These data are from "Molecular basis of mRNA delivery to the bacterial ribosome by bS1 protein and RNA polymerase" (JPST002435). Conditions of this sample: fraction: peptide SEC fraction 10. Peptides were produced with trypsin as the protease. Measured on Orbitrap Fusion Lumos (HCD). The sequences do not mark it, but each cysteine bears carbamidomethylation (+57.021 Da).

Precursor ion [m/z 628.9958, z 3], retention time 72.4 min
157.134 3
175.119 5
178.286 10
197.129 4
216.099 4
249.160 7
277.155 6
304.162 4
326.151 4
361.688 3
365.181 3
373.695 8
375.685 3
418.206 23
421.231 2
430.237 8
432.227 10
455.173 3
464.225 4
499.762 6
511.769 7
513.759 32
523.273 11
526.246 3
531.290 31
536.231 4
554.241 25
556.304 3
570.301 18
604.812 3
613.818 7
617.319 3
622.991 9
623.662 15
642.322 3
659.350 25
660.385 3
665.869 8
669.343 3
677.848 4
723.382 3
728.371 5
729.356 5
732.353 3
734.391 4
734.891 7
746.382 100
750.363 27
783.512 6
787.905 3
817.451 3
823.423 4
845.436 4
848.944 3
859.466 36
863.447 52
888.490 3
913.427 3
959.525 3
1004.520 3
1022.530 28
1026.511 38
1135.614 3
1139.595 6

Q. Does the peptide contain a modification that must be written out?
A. No, nothing to report.

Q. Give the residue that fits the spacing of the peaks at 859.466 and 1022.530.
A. The spacing comes out at 163.064. That corresponds to tyrosine (Y), residue mass 163.063.

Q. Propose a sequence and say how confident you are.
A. EMHGVPVIYLSQLNER (almost certain)

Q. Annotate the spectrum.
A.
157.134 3 none
175.119 5 y1
178.286 10 none
197.129 4 internal VP
216.099 4 internal SQ
249.160 7 internal IY-CO
277.155 6 internal IY
304.162 4 y2
326.151 4 b6++
361.688 3 none
365.181 3 y6-NH3++
373.695 8 y6++
375.685 3 b7++
418.206 23 y3
421.231 2 y7-H2O++
430.237 8 y7++
432.227 10 b8++
455.173 3 b4
464.225 4 none
499.762 6 none
511.769 7 y8++
513.759 32 b9++
523.273 11 none
526.246 3 a5
531.290 31 y4
536.231 4 b5-H2O
554.241 25 b5
556.304 3 none
570.301 18 b10++
604.812 3 b11-H2O++
613.818 7 b11++
617.319 3 none
622.991 9 precursor-H2O+++
623.662 15 none
642.322 3 y5-NH3
659.350 25 y5
660.385 3 none
665.869 8 none
669.343 3 none
677.848 4 b12++
723.382 3 none
728.371 5 y6-H2O
729.356 5 y6-NH3
732.353 3 b7-H2O
734.391 4 b13++
734.891 7 none
746.382 100 y6
750.363 27 b7
783.512 6 none
787.905 3 none
817.451 3 none
823.423 4 none
845.436 4 b8-H2O
848.944 3 none
859.466 36 y7
863.447 52 b8
888.490 3 none
913.427 3 none
959.525 3 none
1004.520 3 y8-H2O
1022.530 28 y8
1026.511 38 b9
1135.614 3 y9
1139.595 6 b10

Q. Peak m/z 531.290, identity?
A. The ion y4 accounts for m/z 531.290: the last 4 residues (LNER), charge 1+.

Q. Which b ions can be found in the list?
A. b4, b5, b6, b7, b8, b9, b10, b11, b12 and b13.